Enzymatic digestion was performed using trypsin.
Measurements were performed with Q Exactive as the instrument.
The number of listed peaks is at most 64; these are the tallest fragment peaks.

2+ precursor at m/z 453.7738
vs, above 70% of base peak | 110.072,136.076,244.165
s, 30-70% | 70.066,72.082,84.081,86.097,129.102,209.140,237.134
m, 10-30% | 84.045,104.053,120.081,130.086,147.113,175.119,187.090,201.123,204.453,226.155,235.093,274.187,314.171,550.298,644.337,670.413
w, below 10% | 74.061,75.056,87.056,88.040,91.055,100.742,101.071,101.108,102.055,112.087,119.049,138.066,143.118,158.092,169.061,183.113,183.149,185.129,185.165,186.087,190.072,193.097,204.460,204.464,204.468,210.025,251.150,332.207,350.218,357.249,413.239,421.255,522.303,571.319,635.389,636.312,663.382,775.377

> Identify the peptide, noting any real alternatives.
HVLAEIPK
P(correct): 0.99

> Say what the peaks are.
y1 at 147.113 | y2 at 244.165 | y3 at 357.249 | y6 at 670.413 | b2 at 237.134 | b3 at 350.218 | b4 at 421.255 | b5 at 550.298 | b6 at 663.382 | y1-18 at 129.102 | y1-17 at 130.086 | y2-18 at 226.155 | b3-18 at 332.207 | a2 at 209.140 | a5 at 522.303 | a6 at 635.389 | internal LA at 185.129 | internal LAE at 314.171 | internal VLAE at 413.239 | imm P at 70.066 | imm V at 72.082 | imm E-18 at 84.045 | imm K-17 at 84.081 | imm L/I at 86.097 | imm K at 101.108 | imm E at 102.055 | imm H at 110.072

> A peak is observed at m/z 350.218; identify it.
m/z: 350.218 | Ion: b3 | Description: the first 3 residues (HVL), charge 1+

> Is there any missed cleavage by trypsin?
No.

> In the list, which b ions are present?
b2, b3, b4, b5 and b6.

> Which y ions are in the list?
y1, y2, y3 and y6.